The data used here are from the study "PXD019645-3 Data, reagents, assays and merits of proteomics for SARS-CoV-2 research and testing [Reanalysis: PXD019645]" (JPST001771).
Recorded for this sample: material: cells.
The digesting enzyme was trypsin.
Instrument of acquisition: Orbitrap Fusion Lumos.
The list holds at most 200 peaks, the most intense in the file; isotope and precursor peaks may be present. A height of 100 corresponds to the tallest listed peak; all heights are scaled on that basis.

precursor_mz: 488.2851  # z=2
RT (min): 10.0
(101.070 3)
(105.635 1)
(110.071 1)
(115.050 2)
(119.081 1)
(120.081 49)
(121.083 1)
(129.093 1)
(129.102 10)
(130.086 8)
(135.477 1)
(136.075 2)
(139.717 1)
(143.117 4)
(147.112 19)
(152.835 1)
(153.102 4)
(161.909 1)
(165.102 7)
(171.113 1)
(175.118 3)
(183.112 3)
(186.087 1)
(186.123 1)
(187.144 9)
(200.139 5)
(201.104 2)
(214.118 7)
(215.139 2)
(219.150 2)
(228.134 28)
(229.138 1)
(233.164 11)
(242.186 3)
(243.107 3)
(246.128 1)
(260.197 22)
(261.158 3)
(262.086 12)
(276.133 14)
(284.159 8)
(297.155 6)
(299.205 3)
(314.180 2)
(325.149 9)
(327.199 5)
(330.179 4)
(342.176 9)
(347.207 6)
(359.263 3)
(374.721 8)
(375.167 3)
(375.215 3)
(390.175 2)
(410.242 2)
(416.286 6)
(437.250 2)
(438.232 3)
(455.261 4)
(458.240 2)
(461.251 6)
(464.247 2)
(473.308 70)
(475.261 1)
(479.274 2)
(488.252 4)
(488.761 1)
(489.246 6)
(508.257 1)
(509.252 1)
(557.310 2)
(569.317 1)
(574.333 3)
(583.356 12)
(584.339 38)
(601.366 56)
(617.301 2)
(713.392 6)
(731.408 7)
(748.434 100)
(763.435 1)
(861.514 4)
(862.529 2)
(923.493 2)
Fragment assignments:
147.112: y1
260.197: y2
359.263: y3
416.286: y4
473.308: y5
601.366: y6
748.434: y7
374.721: y7 2+
861.514: y8
115.050: b2
228.134: b3
617.301: b7
129.102: y1-H2O
130.086: y1-NH3
242.186: y2-H2O
584.339: y6-NH3
731.408: y7-NH3
200.139: a3
479.274: prec-H2O 2+
143.117: internal-GL-CO
171.113: internal-GL
186.087: internal-QG
214.118: internal-GGV
233.164: internal-LF-CO
243.107: internal-QGG
261.158: internal-LF
276.133: internal-FQ
327.199: internal-GGVL
342.176: internal-QGGV
390.175: internal-FQGG
101.070: imm Q
120.081: imm F
121.083: imm F isotope
229.138: b3 isotope
Best candidate: GGLFQGGVLK
Conf.: confident
Other possibilities: none close
Modifications: none | Elemental formula: C45H74N12O12 | Monoisotopic mass: 974.5549 Da | Intensity explained: 75% | Cleavages seen: 8 of 9 | Observed mass: 974.556 Da